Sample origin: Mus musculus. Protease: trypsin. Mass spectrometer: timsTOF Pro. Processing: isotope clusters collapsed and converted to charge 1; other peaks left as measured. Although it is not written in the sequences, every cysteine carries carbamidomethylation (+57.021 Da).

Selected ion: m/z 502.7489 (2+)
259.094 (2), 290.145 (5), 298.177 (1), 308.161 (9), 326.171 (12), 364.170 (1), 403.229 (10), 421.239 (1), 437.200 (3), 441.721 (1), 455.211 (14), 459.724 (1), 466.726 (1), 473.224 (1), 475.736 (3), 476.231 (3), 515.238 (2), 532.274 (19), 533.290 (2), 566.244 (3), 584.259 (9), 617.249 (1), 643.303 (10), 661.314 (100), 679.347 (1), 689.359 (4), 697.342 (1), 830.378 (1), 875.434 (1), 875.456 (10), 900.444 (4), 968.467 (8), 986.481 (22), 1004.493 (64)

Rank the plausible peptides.
EK(hib)EELDR [85%]

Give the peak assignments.
int EE (259.094); y2+ (290.145); b2-H2O+ (326.171); y3+ (403.229); b3-H2O+ (455.211); b3+ (473.224); y4-NH3+ (515.238); y4+ (532.274); b4-H2O+ (584.259); y5-H2O+ (643.303); y5+ (661.314); b5-H2O+ (697.342); b6+ (830.378); y6+ (875.456); precursor+ (1004.493)

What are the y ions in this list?
y2, y3, y4, y5 and y6.

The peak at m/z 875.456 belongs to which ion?
m/z 875.456 is labelled y6+, which refers to the last 6 residues (KEELDR), charge 1+.